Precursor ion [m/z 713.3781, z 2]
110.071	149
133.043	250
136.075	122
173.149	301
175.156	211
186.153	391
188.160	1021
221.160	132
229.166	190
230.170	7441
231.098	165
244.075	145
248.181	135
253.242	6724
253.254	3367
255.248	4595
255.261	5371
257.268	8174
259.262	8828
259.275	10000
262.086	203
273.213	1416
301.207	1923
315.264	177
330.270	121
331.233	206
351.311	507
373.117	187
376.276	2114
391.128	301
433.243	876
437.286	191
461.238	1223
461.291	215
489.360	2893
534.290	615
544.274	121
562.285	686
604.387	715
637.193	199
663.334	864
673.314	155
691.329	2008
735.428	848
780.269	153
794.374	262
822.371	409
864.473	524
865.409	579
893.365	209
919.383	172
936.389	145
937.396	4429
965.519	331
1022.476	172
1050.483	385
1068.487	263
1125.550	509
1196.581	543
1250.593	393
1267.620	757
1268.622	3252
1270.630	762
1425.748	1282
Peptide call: (tmt)-AC(cam)TEMDIK(tmt)
Probability: 0.99
Modifications: a TMT 6/10/11-plex tag on the N-terminus, carbamidomethylation on C2 and a TMT 6/10/11-plex tag on K8
Elemental formula: C54[13C]8H106N12[15N]2O19S2
Theoretical neutral mass: 1424.7409 Da
Share of listed intensity explained: 36%
Bonds covered: 7 of 7
Protein: Pyruvate carboxylase (MGAL_10B012216, A0A8B6G4A3)
Taxon: Mytilus galloprovincialis
Order taken from the database: none
Peaks accounted for:
110.071	149 = ?
133.043	250 = immonium C(cam)
136.075	122 = ?
173.149	301 = ?
175.156	211 = ?
186.153	391 = ?
188.160	1021 = ?
221.160	132 = ?
229.166	190 = ?
230.170	7441 = whole tag
231.098	165 = ?
244.075	145 = ?
248.181	135 = ?
253.242	6724 = ?
253.254	3367 = ?
255.248	4595 = ?
255.261	5371 = ?
257.268	8174 = ?
259.262	8828 = ?
259.275	10000 = ?
262.086	203 = ?
273.213	1416 = a1
301.207	1923 = b1
315.264	177 = ?
330.270	121 = ?
331.233	206 = ?
351.311	507 = ?
373.117	187 = int C(cam)TE-H2O
376.276	2114 = y1
391.128	301 = int C(cam)TE
433.243	876 = a2
437.286	191 = ?
461.238	1223 = b2
461.291	215 = ?
489.360	2893 = y2
534.290	615 = a3
544.274	121 = b3-H2O
562.285	686 = b3
604.387	715 = y3
637.193	199 = ?
663.334	864 = a4
673.314	155 = b4-H2O
691.329	2008 = b4
735.428	848 = y4
780.269	153 = ?
794.374	262 = a5
822.371	409 = b5
864.473	524 = y5
865.409	579 = ?
893.365	209 = ?
919.383	172 = b6-H2O
936.389	145 = ?
937.396	4429 = b6
965.519	331 = y6
1022.476	172 = ?
1050.483	385 = b7
1068.487	263 = ?
1125.550	509 = y7
1196.581	543 = ?
1250.593	393 = ?
1267.620	757 = ?
1268.622	3252 = ?
1270.630	762 = ?
1425.748	1282 = precursor

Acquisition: Taxon: Mytilus galloprovincialis. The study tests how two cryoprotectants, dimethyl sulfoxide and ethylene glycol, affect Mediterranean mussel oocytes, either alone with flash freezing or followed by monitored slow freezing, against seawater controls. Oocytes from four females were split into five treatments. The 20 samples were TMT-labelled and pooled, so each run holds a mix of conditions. The sample: material: oocytes; multiplexed conditions: seawater control, DMSO 1.5 M, ethylene glycol 1.5 M, each cryoprotectant with flash freezing or monitored slow freezing; fraction: 3. Proteolytic enzyme: trypsin. Spectrometer: LTQ Orbitrap Elite.